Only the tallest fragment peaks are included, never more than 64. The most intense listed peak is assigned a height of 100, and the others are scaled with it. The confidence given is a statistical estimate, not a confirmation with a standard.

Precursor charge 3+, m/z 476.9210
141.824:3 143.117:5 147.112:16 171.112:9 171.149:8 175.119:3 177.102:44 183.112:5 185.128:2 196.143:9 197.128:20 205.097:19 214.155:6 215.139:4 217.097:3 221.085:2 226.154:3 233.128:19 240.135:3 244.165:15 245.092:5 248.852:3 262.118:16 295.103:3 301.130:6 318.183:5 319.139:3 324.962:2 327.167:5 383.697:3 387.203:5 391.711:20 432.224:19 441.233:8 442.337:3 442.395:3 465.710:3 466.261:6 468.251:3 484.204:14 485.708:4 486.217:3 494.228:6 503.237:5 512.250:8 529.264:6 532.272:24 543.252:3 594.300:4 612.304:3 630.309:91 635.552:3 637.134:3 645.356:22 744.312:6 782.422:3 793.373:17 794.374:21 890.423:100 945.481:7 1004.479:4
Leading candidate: QLLEYHISSNPK
Match confidence: 0.99
PTMs: none
Chemical formula: C64H101N17O20
Monoisotopic mass: 1427.7409 Da
Mass error: +0.2 ppm
Organism: Caenorhabditis elegans
Precursor neutral mass: 1427.741 Da
Stretches of unproven order: Q1-L2, L3-E4, S8-N10
Ion assignments:
ion	m/z
b5-NH3	630.309
y5	532.272
y6	645.356
y7++	391.711
y1	147.112
y2	244.165
y8	945.481
b4-H2O	466.261
a2	214.155
y10++	594.300
y7	782.422
b6-H2O++	383.697
LEYH internal	543.252
y2-H2O	226.154

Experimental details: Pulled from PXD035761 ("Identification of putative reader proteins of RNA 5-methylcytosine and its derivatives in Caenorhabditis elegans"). The material is from Caenorhabditis elegans. Experimental condition: material: whole worm lysate, RNA bait pulldown; time: gravid adult; medium: NGM plates with E. coli HB101. Proteins were proteolysed with trypsin. The experiment used Q Exactive as its mass spectrometer. Multiply charged fragments may be listed at their singly charged m/z, since the data were charge-deconvoluted.